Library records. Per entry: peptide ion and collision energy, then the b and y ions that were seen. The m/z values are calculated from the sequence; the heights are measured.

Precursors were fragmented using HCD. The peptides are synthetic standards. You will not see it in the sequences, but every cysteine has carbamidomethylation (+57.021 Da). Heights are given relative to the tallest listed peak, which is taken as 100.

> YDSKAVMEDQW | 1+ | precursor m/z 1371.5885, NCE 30
279.098	32	b2
333.156	14	y2
366.130	20	b3
494.225	30	b4
565.262	100	b5
664.330	87	b6
708.266	9	y5
795.371	27	b7
924.413	18	b8
1039.440	14	b9
1093.498	9	y9

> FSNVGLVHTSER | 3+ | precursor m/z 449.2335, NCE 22
175.119	2	y1
235.108	24	b2
315.154	7	y5^2+
349.151	7	b3
364.688	5	y6^2+
391.194	3	y3
421.230	4	y7^2+
448.219	5	b4
449.741	72	y8^2+
492.241	9	y4
499.275	28	y9^2+
556.296	93	y10^2+
599.812	100	y11^2+
629.300	15	y5
728.369	9	y6
841.453	2	y7
898.474	11	y8

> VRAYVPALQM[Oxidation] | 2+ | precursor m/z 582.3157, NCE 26
166.053	51	y1
256.177	1	b2
294.112	37	y2
343.703	4	b6^2+
379.221	5	b7^2+
407.196	15	y3
435.763	11	b8^2+
478.233	2	y4
490.277	6	b4
499.793	5	b9^2+
575.286	73	y5
589.346	100	b5
674.354	4	y6
686.398	2	b6
757.436	57	b7
870.520	94	b8
998.578	63	b9

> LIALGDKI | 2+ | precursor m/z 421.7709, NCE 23
132.102	9	y1
227.175	30	b2
260.197	3	y2
298.213	11	b3
356.224	6	b7^2+
365.229	2	y7^2+
411.297	1	b4
432.245	14	y4
545.329	12	y5
616.366	100	y6
711.440	14	b7
729.451	19	y7

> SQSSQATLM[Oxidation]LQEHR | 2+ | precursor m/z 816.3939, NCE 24
175.119	25	y1
216.098	75	b2
303.130	25	b3
312.178	50	y2
441.220	50	y3
569.279	50	y4
665.333	50	y11^2+
682.363	25	y5
708.849	100	y12^2+
829.398	50	y6
942.483	50	y7
1043.530	100	y8
1114.567	100	y9
1242.626	25	y10
1416.690	25	y12

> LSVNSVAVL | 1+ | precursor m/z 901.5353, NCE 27
201.123	14	b2
300.192	14	b3
414.235	66	b4
501.267	52	b5
600.335	48	b6
671.372	100	b7
770.441	47	b8

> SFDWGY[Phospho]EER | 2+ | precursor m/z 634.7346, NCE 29
175.119	9	y1
235.108	29	b2
304.162	6	y2
350.135	31	b3
433.204	2	y3
460.171	13	y6^2+
517.684	4	y7^2+
536.214	2	b4
591.219	3	y8^2+
676.234	8	y4
733.255	100	y5
919.335	62	y6
1034.362	94	y7

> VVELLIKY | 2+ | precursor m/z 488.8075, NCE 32
182.081	37	y1
199.144	72	b2
310.176	100	y2
328.187	26	b3
423.260	32	y3
441.271	8	b4
536.344	20	y4
554.355	8	b5
649.428	27	y5
778.471	72	y6
877.539	21	y7

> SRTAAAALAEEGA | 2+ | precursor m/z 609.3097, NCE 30
147.076	31	y2
244.140	2	b2
276.119	21	y3
315.172	15	b7^2+
345.188	1	b3
371.714	48	b8^2+
405.162	8	y4
407.233	48	b9^2+
416.225	4	b4
471.754	16	b10^2+
476.199	8	y5
487.262	9	b5
536.275	3	b11^2+
558.299	18	b6
564.786	4	b12^2+
589.283	4	y6
629.337	62	b7
742.421	100	b8
813.458	81	b9
942.500	79	b10
1071.543	21	b11

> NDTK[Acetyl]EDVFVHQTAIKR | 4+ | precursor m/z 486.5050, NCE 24
175.119	5	y1
230.077	29	b2
303.214	2	y2
318.194	9	y8^3+
331.125	3	b3
367.217	27	y9^3+
373.154	3	b6^2+
400.240	28	y10^3+
416.298	4	y3
427.254	49	y7^2+
438.582	12	y11^3+
476.788	53	y8^2+
481.597	19	y12^3+
538.298	54	y13^3+
550.322	96	y9^2+
571.981	100	y14^3+
588.383	3	y5
599.856	23	y10^2+
610.323	20	y15^3+
657.370	33	y11^2+
716.441	7	y6
721.891	67	y12^2+
806.944	9	y13^2+
844.368	6	b7
853.500	4	y7

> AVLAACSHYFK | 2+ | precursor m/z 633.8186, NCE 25
147.113	7	y1
171.113	40	b2
284.197	34	b3
294.181	9	y2
355.234	15	b4
426.271	6	b5
456.705	8	y7^2+
457.245	9	y3
492.224	22	y8^2+
548.766	100	y9^2+
586.302	1	b6
594.303	5	y4
598.300	10	y10^2+
681.336	10	y5
810.393	4	b8
841.366	24	y6
912.403	44	y7
973.456	6	b9
983.440	51	y8
1096.524	34	y9
1120.524	5	b10

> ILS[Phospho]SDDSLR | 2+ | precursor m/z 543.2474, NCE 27
175.119	12	y1
227.175	42	b2
288.203	3	y2
375.235	11	y3
394.174	8	b3
486.705	26	y8^2+
490.262	15	y4
605.289	12	y5
692.321	29	y6
859.319	100	y7
972.403	13	y8

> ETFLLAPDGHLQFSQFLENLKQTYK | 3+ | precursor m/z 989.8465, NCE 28
147.113	3	y1
231.098	6	b2
310.176	3	y2
378.166	28	b3
411.224	5	y3
491.250	21	b4
539.282	8	y4
568.819	3	y9^2+
604.334	8	b5
667.377	9	y5
675.371	4	b6
780.461	2	y6
894.504	7	y7
944.004	4	y15^2+
944.472	4	b9
1012.534	6	y16^2+
1023.547	9	y8
1041.044	18	y17^2+
1098.558	4	y18^2+
1136.631	6	y9
1147.084	100	y19^2+
1182.603	70	y20^2+
1194.615	3	b11
1239.145	30	y21^2+
1283.699	5	y10
1295.687	8	y22^2+
1369.221	4	y23^2+
1498.790	5	y12
1645.858	6	y13
1773.917	4	y14